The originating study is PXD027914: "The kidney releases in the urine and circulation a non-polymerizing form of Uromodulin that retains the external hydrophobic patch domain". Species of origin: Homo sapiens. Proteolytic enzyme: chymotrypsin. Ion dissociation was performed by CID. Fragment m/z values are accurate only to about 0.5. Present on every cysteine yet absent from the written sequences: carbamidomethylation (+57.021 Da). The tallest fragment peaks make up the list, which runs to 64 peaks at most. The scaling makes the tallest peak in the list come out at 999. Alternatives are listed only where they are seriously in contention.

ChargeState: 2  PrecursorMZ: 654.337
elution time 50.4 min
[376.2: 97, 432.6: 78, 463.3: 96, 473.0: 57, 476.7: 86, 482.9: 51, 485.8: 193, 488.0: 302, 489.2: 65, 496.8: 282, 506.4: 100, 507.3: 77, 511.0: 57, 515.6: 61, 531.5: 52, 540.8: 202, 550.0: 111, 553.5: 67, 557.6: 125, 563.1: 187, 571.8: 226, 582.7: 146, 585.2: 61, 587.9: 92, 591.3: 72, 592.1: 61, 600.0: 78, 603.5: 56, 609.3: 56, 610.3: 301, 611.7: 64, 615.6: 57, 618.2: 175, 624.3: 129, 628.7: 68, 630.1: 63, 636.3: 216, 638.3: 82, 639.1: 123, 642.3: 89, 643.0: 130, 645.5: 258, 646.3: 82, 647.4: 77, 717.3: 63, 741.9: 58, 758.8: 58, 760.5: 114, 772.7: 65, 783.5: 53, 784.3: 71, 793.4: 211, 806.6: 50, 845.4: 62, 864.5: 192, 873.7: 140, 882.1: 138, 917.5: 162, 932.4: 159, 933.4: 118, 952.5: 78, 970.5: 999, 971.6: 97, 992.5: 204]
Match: MIEQNTKSPLF
Probability: 85%
Elemental formula: C58H94N14O18S | Calculated mass: 1306.6591 Da | Share of listed intensity explained: 13% | Bond coverage: 3 of 10 | Residues whose order the peaks leave open: M1-T6, P9-F11
Peak labels: y3 376.2 | y4 463.3 | y5 591.3 | b6 717.3 | b7 845.4 | b8 932.4 | y8-NH3 917.5 | precursor-H2O++ 645.5 | b8 isotope 933.4